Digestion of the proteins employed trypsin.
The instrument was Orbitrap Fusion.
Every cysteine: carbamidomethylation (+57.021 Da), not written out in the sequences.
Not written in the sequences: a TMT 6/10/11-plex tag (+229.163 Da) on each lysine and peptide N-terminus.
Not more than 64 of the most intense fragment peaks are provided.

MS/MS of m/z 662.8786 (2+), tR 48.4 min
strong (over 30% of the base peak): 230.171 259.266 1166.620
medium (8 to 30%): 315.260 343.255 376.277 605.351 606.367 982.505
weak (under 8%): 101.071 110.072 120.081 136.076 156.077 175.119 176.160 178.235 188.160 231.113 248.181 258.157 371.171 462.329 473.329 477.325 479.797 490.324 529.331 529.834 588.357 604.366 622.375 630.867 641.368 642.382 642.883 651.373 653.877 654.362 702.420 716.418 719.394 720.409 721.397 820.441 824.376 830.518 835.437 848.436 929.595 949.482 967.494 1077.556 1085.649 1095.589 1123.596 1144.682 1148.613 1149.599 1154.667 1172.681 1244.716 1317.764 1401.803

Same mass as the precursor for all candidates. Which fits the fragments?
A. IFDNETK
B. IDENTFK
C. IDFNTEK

A fits best.

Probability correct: 0.99
Annotated peaks: 120.081 (Imm-F) | 230.171 (intact tag) | 315.260 (a1) | 343.255 (b1) | 376.277 (y1) | 462.329 (a2) | 477.325 (y2) | 490.324 (b2) | 588.357 (y3-H2O) | 605.351 (b3) | 606.367 (y3) | 653.877 (precursor-H2O²⁺) | 654.362 (precursor-NH3²⁺) | 719.394 (b4) | 720.409 (y4) | 820.441 (a5) | 835.437 (y5) | 848.436 (b5) | 949.482 (b6) | 982.505 (y6)